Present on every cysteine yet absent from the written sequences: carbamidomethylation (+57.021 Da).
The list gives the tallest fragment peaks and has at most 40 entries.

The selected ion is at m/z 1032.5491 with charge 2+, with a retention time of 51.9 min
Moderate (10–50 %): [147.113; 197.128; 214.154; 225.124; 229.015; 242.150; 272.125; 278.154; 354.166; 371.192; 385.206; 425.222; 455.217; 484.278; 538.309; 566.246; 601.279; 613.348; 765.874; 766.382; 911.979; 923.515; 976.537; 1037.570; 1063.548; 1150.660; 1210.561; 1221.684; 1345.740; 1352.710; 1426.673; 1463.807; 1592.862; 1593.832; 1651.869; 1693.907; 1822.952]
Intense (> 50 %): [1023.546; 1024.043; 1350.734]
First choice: QLETEIEALKEELLFMK - 0.99
Elemental formula: C93H154N20O30S
Calculated monoisotopic mass: 2063.0860 Da
Error: -1.2 ppm
Organism: Homo sapiens
Measured neutral mass: 2063.084 Da
Stretches of unproven order: Q1-L2, K10-L13
Fragment matches: 147.113 y_1 | 214.154 a_2 | 225.124 b_2-17 | 242.150 b_2 | 278.154 y_2 | 354.166 b_3-17 | 371.192 b_3 | 425.222 y_3 | 455.217 b_4-17 | 538.309 y_4 | 601.279 b_5 | 911.979 y_15^2+ | 1023.546 parent-18^2+ | 1024.043 parent-17^2+ | 1037.570 y_8 | 1150.660 y_9 | 1221.684 y_10 | 1350.734 y_11 | 1463.807 y_12 | 1592.862 y_13 | 1693.907 y_14 | 1822.952 y_15

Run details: The sample analysed here came from Homo sapiens. Sample conditions: run type: fraction series; strain: Hep3B; material: cells; health: hepatocellular carcinoma; method: Q Exactive, data-dependent LC-MS/MS; fraction: fraction 10. The peptide ions were fragmented by HCD.